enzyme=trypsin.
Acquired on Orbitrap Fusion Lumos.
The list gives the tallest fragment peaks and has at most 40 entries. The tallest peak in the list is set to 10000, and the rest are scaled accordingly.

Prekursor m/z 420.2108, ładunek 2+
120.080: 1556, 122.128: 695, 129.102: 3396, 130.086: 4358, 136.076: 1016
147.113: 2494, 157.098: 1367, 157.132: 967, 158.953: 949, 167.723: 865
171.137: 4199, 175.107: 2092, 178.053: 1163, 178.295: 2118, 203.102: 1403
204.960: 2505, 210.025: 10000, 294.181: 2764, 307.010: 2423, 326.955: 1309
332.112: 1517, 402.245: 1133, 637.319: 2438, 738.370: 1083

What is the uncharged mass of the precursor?
The value is 838.407 Da, the product of (m/z − 1.00728) and 2.

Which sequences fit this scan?
1. TTDDIFK	good, 90%
2. TDDTIFK	speculative, 5%
More than one peptide fits the precursor and some of the fragments.

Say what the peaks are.
- 147.113: y1
- 294.181: y2
- 637.319: y5
- 738.370: y6
- 203.102: b2
- 129.102: y1-H2O
- 130.086: y1-NH3
- 175.107: a2
- 120.080: F immonium

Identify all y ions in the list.
y1, y2, y5 and y6.

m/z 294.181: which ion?
The peak at m/z 294.181 comes from y2, that is, the last 2 residues (FK), charge 1+.

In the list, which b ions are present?
b2.